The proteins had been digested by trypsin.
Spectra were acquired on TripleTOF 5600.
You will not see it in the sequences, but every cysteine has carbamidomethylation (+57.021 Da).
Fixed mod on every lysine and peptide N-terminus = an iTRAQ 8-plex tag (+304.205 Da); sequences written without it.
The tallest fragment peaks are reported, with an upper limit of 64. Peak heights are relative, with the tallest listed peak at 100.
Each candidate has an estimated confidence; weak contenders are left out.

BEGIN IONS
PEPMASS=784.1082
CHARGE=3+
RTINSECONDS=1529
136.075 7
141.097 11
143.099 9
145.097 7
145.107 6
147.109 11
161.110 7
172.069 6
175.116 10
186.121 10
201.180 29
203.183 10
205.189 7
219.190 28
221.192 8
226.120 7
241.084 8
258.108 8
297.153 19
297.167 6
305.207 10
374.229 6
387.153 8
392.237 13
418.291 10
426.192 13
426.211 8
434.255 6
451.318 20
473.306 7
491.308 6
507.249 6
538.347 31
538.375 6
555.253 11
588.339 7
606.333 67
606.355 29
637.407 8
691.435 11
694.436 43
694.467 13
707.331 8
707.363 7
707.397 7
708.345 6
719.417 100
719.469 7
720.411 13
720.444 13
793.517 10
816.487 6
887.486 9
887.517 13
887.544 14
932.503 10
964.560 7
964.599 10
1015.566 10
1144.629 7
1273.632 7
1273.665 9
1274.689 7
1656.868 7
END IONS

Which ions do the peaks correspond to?
| m/z | ion |
|---|---|
| 451.32 | y1 |
| 538.35 | y2 |
| 637.41 | y3 |
| 694.44 | y4 |
| 793.52 | y5 |
| 964.56 | y7 |
| 392.24 | b1 |
| 491.31 | b2 |
| 606.33 | b3 |
| 719.42 | b4 |
| 816.49 | b5 |
| 887.52 | b6 |
| 1015.57 | b7 |
| 1144.63 | b8 |
| 1273.67 | b9 |
| 1656.87 | b13 |
| 473.31 | b2-H2O |
| 588.34 | b3-H2O |
| 172.07 | internal-GN |
| 258.11 | internal-QE |
| 297.15 | internal-PAQ |

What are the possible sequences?
SVDLPAQEEIGNVGVSK
Estimated confidence: firm, 99%

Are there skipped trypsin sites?
No site was missed.

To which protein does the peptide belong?
Transcription factor Pur-alpha 1 (Ahy_A04g020325, A0A444ZHK3), residues 202 to 218; the same sequence is also encoded elsewhere (other genes: 1).

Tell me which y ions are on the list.
y1, y2, y3, y4, y5 and y7.

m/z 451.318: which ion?
The peak at m/z 451.318 is y1: the last residue (K), charge 1+.